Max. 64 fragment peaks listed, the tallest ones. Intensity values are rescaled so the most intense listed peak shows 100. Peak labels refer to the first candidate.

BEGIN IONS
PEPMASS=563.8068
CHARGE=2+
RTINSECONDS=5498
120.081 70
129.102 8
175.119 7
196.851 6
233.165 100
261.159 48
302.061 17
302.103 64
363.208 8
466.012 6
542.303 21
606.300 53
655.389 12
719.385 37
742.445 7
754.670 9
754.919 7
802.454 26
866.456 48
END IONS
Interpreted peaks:
- 120.081: imm(F)
- 175.119: y1+
- 233.165: a2+
- 261.159: b2+
- 542.303: y5-CH4SO+
- 606.300: y5+
- 655.389: y6-CH4SO+
- 719.385: y6+
- 802.454: y7-CH4SO+
- 866.456: y7+
What it could be:
1) LFFIGNM(+15.99)IR (almost certain, 99%)
Elemental formula: C53H83N13O12S
Monoisotopic mass: 1125.6005 Da
Explained intensity: 76%
Bonds covered: 4 of 8
Neutral mass: 1125.599 Da

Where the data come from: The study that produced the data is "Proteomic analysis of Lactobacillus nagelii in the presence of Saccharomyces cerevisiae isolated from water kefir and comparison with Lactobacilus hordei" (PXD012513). Sample details: organism: Liquorilactobacillus hordei; strain: TMW 1.1822; material: whole culture cells; treatment: none (single culture); time: 10 hour; medium: water kefir medium. The protease used was trypsin. Fragmentation: HCD; instrument: Q Exactive HF.